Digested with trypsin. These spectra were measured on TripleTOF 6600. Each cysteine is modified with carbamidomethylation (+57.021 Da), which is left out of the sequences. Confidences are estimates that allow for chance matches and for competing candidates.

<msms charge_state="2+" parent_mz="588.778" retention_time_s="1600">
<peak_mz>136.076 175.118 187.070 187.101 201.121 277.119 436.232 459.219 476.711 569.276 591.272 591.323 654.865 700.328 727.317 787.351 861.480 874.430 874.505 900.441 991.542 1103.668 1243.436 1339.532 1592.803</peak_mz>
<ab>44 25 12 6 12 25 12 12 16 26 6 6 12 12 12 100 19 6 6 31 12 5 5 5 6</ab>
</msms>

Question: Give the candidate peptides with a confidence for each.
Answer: (+42.01)-AYLSMGEAHR
Estimated probability: 99%

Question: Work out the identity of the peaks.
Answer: 787.351 = y7, 136.076 = Imm-Y, 900.441 = y8, 569.276 = y5, 175.118 = y1, 277.119 = b2, 187.070 = int(GE), 459.219 = b4-H2O, 700.328 = y6